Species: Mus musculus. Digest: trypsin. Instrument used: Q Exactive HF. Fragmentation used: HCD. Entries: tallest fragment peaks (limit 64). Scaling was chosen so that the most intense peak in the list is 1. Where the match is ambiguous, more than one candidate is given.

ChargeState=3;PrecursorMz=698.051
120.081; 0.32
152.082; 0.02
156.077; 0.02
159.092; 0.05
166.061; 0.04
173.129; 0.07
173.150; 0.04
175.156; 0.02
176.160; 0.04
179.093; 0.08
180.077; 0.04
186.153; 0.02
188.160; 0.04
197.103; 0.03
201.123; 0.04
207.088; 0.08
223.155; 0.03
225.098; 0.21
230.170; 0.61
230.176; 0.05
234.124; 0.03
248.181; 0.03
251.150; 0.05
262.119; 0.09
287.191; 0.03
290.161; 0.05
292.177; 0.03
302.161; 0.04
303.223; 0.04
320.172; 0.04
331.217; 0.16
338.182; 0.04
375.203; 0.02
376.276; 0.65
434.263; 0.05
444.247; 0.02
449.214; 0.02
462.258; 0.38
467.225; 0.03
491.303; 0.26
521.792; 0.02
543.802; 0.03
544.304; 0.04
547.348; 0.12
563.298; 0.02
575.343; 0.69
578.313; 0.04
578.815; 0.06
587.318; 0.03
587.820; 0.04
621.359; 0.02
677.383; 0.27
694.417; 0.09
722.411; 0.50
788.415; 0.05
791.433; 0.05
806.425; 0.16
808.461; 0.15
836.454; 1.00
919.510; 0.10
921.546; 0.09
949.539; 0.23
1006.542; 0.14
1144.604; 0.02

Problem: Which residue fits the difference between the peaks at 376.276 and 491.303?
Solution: The spacing of 115.027 matches aspartate (D), whose residue mass is 115.027.

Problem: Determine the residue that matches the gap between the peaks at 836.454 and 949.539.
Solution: Here the gap is 113.085, a match for leucine or isoleucine (L/I) with its residue mass of 113.084.

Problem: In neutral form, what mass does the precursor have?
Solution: 2091.131 Da = 3 × (m/z − 1.00728).

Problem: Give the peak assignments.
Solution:
y1: 376.276
y2: 491.303
y3: 677.383
y4: 806.425
y5: 919.510
y6: 1006.542
b1: 331.217
b2: 462.258
b3: 575.343
b4: 722.411
b5: 836.454
b6: 949.539
b7++: 543.802
b8++: 587.318
y4-H2O: 788.415
y7-H2O++: 563.298
b2-H2O: 444.247
b8-H2O++: 578.313
a1: 303.223
a2: 434.263
a3: 547.348
a4: 694.417
a5: 808.461
a6: 921.546
int. SL-CO: 173.129
int. HS-CO: 197.103
int. SL: 201.123
int. HS-H2O: 207.088
int. IH-CO: 223.155
int. HS: 225.098
int. FN-CO: 234.124
int. IH: 251.150
int. FN: 262.119
int. IHS-H2O: 320.172
int. IHS: 338.182
int. LFN: 375.203
int. HSLE: 467.225
imm F: 120.081
imm W: 159.092
whole tag: 230.170
b8-H2O++ isotope: 578.815
b8++ isotope: 587.820

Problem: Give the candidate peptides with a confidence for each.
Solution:
1) (tmt)-TMLFNIHSLEWDK(tmt) (secure)

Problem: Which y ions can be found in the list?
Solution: y1, y2, y3, y4, y5 and y6.

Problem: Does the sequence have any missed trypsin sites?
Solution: None were missed.

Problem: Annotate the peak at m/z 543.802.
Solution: Ion: b7++. m/z: 543.802. Corresponds to the first 7 residues (TMLFNIH), charge 2+.

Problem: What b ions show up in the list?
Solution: b1, b2, b3, b4, b5, b6, b7 and b8.